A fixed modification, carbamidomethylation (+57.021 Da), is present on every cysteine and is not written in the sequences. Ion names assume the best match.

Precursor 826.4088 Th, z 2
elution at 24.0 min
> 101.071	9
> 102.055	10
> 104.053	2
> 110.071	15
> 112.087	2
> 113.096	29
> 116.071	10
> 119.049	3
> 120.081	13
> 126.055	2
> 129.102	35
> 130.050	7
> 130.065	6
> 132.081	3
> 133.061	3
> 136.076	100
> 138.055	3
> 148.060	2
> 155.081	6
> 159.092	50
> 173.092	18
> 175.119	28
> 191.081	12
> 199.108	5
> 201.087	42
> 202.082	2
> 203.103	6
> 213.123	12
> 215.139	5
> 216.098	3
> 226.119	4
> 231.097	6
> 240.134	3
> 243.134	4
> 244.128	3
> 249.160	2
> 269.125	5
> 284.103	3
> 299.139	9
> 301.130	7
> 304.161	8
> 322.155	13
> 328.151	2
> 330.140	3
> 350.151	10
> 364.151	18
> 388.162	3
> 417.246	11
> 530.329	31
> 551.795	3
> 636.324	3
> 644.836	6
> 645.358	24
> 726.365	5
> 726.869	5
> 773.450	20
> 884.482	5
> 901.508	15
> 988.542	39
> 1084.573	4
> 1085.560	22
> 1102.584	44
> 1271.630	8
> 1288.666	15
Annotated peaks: 175.119 is y1, 304.161 is y2, 417.246 is y3, 530.329 is y4, 645.358 is y5, 773.450 is y6, 901.508 is y7, 988.542 is y8, 1102.584 is y9, 551.795 is y9^2, 1288.666 is y10, 644.836 is y10^2, 726.365 is y11^2, 201.087 is b2, 364.151 is b3, 884.482 is y7-NH3, 1084.573 is y9-H2O, 1085.560 is y9-NH3, 1271.630 is y10-NH3, 636.324 is y10-NH3^2, 173.092 is a2, 202.082 is internal-NS, 215.139 is internal-LE-CO, 216.098 is internal-SQ, 243.134 is internal-LE, 244.128 is internal-KD, 301.130 is internal-WN, 322.155 is internal-YW-CO, 330.140 is internal-NSQ, 350.151 is internal-YW, 388.162 is internal-WNS, 101.071 is immonium Q, 102.055 is immonium E, 112.087 is immonium R-NH3, 136.076 is immonium Y, 159.092 is immonium W, 726.869 is y11^2 M+1
Putative peptide: AEYWNSQKDLLER [moderate]; or AEYWNSQKDILER [very weak]
Measured neutral mass: 1650.803 Da

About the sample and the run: The biological source of the sample is Homo sapiens. Experimental condition: strain: EBV-transformed B-lymphoblastoid cell line; material: cells; medium: RPMI with 10% fetal calf serum; extract: HLA-DQ bound peptides, anti-DQ affinity purification and acid elution; method: nano-LC C18, Q Exactive data-dependent acquisition, positive mode. The peptide ions were fragmented by HCD.